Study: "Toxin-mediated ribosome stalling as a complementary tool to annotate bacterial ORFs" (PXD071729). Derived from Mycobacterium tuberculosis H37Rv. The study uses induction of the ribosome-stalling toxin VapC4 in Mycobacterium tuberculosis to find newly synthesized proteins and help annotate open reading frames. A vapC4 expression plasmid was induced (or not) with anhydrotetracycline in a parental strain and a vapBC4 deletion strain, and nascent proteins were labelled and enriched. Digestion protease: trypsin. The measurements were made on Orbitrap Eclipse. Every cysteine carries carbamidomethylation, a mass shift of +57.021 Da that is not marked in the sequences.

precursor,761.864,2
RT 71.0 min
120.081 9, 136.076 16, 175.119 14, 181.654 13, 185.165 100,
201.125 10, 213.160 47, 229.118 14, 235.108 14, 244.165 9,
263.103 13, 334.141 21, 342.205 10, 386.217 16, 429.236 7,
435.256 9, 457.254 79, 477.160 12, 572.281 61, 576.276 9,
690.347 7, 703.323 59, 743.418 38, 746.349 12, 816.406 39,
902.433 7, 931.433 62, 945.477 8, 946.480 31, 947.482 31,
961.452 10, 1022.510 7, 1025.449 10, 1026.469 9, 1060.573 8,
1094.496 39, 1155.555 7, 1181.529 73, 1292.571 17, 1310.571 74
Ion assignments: 175.119 [y1 +R], 386.217 [y4 +GGP], 457.254 [y5 +A], 572.281 [y6 +N(deam)], 703.323 [y7 +M], 816.406 [y8 +L], 931.433 [y9 +D], 1094.496 [y10 +Y], 1181.529 [y11 +S], 1310.571 [y12 +E], 213.160 [b2 +IV], 342.205 [b3 +E], 429.236 [b4 +S], 1292.571 [y12-18], 185.165 [a2], 201.125 [VE-28 internal], 229.118 [VE internal], 136.076 [imm Y]
Matches: {"IVESYDLMN(deam)AGGPR": "99%"}
Modified residues: deamidation on N9
Molecular formula: C65H103N17O23S
Share of listed intensity explained: 71%
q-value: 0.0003
Protein: 3-oxoacyl-[acyl-carrier-protein] synthase 1 (kasA, P9WQD9)
Position in protein: 122-135
Taxon: Mycobacterium tuberculosis
Observed mass: 1521.713 Da
Order taken from the database: I1-V2, G11-P13